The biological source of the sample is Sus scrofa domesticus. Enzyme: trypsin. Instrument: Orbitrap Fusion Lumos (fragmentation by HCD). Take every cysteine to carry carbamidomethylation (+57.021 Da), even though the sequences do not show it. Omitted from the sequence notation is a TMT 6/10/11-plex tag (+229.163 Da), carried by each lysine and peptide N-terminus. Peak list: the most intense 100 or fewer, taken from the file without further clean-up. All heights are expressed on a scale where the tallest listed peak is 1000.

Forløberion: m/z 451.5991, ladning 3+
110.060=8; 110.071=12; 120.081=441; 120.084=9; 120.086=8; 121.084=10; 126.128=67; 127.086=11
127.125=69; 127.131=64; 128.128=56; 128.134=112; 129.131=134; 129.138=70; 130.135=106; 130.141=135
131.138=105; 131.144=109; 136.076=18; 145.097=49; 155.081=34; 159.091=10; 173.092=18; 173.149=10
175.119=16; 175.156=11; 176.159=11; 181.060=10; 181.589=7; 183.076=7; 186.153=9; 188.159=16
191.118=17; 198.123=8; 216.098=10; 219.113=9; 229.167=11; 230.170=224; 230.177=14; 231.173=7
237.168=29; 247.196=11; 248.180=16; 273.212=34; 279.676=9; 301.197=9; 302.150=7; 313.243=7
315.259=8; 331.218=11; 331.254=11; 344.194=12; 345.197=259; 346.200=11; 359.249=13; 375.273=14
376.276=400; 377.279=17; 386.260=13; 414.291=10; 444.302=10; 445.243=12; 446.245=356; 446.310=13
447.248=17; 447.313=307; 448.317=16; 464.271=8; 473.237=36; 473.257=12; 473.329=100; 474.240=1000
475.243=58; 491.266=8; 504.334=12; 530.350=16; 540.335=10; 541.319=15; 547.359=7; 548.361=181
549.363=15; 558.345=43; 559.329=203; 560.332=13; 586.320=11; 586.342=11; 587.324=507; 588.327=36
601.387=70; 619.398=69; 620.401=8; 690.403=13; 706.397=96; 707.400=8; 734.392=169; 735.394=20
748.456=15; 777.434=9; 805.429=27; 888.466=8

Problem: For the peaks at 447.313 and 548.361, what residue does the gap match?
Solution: Difference 101.048, in line with threonine (T) (residue mass 101.048).

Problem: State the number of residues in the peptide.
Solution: The peptide is 8 residues long.

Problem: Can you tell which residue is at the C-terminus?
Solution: Lysine, written K.

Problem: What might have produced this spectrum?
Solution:
#1 DEIFATAK (confidence 99%)

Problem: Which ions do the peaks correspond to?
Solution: b2 at 474.240 | b3 at 587.324 | imm. F at 120.081 | y1 at 376.276 | a2 at 446.245 | y2 at 447.313 | b1 at 345.197 | whole tag at 230.170 | a3 at 559.329 | y3 at 548.361 | b4 at 734.392 | reporter at 130.141 | reporter at 129.131 | reporter at 128.134 | reporter at 131.144 | reporter at 130.135 | reporter at 131.138 | a4 at 706.397 | reporter at 129.138 | y4-H2O at 601.387 | reporter at 127.125 | y4 at 619.398 | reporter at 126.128 | reporter at 127.131 | b2 isotope at 475.243 | reporter at 128.128 | int AT-CO at 145.097 | b3 isotope at 588.327 | int AT-H2O at 155.081 | b5 at 805.429 | b4 isotope at 735.394 | int AT at 173.092 | a2 isotope at 447.248 | int FA-CO at 191.118 | y1 isotope at 377.279 | y3-H2O at 530.350 | y2 isotope at 448.317 | y3 isotope at 549.363 | y5-H2O at 748.456 | a3 isotope at 560.332 | y1-NH3 at 359.249 | b1 isotope at 346.200 | imm. F isotope at 121.084 | int FA at 219.113 | y4-H2O(2+) at 301.197 | a5 at 777.434 | y4 isotope at 620.401 | a4 isotope at 707.400 | b6-H2O at 888.466 | whole tag isotope at 231.173

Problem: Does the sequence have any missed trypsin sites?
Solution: No, none.